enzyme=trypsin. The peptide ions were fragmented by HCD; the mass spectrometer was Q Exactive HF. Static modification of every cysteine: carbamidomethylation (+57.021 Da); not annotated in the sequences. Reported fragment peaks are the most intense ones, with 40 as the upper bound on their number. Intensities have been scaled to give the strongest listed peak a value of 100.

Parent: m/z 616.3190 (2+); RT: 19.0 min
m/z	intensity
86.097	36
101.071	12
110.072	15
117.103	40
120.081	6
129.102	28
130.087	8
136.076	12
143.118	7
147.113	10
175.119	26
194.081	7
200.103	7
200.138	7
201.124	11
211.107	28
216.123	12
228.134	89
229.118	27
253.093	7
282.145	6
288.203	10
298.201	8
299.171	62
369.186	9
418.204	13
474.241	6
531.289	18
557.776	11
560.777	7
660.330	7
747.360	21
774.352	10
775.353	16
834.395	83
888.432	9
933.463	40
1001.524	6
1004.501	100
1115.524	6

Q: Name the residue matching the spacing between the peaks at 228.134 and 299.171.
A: Measured gap 71.037 versus residue mass 71.037: a match to alanine (A).

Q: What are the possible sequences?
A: VQAVSSELGGER
Probability: 99%

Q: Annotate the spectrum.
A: y10 1004.501 | b2 228.134 | y8 834.395 | b3 299.171 | y9 933.463 | imm L/I 86.097 | b2-NH3 211.107 | y1 175.119 | y7 747.360 | y5 531.289 | y4 418.204 | imm Q 101.071 | y11-H2O++ 557.776 | y6 660.330 | int(QA) 200.103 | a2 200.138 | b3-NH3 282.145 | y11-NH3 1115.524

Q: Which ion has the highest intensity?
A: Peak m/z 1004.501 -> y10: the last 10 residues (AVSSELGGER), charge 1+.

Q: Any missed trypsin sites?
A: None.